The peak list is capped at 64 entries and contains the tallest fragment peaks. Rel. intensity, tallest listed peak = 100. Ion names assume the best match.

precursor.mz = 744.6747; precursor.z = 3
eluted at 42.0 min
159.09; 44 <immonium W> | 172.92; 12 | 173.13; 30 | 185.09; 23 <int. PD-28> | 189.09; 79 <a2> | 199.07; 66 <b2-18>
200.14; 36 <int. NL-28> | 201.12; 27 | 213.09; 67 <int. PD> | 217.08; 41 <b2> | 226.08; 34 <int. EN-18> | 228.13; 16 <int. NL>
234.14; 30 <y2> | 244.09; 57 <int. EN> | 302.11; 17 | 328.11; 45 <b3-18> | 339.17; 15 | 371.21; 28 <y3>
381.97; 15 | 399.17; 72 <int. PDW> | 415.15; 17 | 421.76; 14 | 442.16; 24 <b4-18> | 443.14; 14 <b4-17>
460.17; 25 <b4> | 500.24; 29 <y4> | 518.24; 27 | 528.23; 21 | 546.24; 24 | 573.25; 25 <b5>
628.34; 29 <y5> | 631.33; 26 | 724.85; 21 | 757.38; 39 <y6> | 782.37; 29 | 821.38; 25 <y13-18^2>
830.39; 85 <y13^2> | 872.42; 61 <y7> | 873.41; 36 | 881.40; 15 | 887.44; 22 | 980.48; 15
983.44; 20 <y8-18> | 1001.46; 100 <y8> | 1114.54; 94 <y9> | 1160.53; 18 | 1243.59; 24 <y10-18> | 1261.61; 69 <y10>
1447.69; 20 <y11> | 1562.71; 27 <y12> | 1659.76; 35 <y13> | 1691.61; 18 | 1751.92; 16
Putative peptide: DTENLPDWFLEDEKEHSK (confident)
Modified residues: none
Chemical formula: C98H142N24O36
Matched intensity: 76%
Cleavages seen: 14 of 17
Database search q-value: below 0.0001
Taxon: Saccharomyces cerevisiae
Observed mass: 2231.002 Da
Order taken from the database: D1-T2, E3-N4, S17-K18

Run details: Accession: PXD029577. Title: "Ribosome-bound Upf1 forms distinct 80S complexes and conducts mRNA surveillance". Taxonomy: Saccharomyces cerevisiae. The study asks when and how the nonsense-mediated mRNA decay factors Upf1, Upf2 and Upf3 associate with ribosomes in yeast. FLAG-tagged wild-type and mutant Upf proteins were immunopurified with their bound ribosomes, and the input and immunopurified ribosome fractions were analysed by mass spectrometry. Biological triplicates of each strain were measured in technical triplicate. Digestion: trypsin.